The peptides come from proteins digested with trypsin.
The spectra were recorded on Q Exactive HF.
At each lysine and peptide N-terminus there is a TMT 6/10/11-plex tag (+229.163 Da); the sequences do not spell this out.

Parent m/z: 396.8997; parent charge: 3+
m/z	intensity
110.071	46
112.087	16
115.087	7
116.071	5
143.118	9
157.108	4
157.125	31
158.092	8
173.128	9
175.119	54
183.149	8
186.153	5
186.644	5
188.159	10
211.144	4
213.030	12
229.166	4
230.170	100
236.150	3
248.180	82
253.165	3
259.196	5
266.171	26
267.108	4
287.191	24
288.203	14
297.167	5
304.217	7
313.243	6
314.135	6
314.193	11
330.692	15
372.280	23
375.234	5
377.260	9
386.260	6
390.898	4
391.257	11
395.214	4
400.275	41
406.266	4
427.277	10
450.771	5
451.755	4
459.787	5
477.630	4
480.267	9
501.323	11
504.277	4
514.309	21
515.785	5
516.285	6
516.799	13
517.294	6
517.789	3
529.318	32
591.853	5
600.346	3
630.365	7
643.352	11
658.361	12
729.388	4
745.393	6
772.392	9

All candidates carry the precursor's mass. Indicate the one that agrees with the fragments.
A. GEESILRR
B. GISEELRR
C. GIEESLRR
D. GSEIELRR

The answer is C.

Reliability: 99%
Peaks accounted for: 230.170: whole tag, 175.119: y(1), 400.275: b(2), 529.318: b(3), 266.171: y(4)++, 287.191: b(1), 372.280: a(2), 514.309: y(4)-NH3, 112.087: imm(R-NH3), 330.692: y(5)++, 658.361: b(4), 643.352: y(5)-NH3, 501.323: a(3), 314.193: y(2)-NH3, 427.277: y(3)-NH3, 772.392: y(6)-NH3, 158.092: y(1)-NH3, 630.365: a(4), 745.393: b(5), 259.196: a(1), 395.214: y(6)++, 451.755: y(7)++, 157.108: y(1)-H2O, 390.898: prec-H2O+++